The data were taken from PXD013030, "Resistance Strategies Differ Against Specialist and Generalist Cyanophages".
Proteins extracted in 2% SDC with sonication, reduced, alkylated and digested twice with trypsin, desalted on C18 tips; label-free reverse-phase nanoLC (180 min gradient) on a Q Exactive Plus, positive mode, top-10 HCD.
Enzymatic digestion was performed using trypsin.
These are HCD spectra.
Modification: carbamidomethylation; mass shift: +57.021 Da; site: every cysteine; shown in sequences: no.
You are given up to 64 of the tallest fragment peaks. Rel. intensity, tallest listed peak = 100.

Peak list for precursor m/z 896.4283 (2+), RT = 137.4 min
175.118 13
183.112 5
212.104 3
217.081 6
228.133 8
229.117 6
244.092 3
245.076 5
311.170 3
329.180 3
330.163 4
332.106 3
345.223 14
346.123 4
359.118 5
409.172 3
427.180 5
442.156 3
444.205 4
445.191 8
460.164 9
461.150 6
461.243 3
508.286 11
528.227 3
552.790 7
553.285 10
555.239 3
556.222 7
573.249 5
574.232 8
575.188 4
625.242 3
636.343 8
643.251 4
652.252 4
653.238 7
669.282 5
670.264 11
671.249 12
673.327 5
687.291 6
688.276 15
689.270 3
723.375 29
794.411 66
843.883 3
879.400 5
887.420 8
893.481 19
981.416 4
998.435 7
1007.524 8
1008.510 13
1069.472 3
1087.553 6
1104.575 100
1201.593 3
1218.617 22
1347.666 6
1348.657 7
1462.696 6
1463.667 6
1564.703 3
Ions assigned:
175.118	y1 +R
345.223	y3 +GI
508.286	y4 +Y
636.343	y5 +Q
723.375	y6 +S
794.411	y7 +A
893.481	y8 +V
1007.524	y9 +N
1104.575	y10 +P
552.790	y10^2
1218.617	y11 +N
1347.666	y12 +E
1462.696	y13 +D
229.117	b2 +LN(deam)
330.163	b3 +T
445.191	b4 +D
574.232	b5 +E
688.276	b6 +N
998.435	b9 +PNV
1069.472	b10 +A
1087.553	y10-17
1201.593	y11-17
427.180	b4-18
556.222	b5-18
670.264	b6-18
671.249	b6-17
981.416	b9-17
887.420	prec-18^2
212.104	int. NP
217.081	int. N(deam)T
244.092	int. EN
245.076	int. DE
311.170	int. PNV
332.106	int. N(deam)TD
346.123	int. TDE
359.118	int. DEN
460.164	int. TDEN
461.150	int. N(deam)TDE
1348.657	y12 M+1
Best candidate: LN(deam)TDENPNVASQYGIR
Certainty: 40%
Precursor neutral mass: 1790.842 Da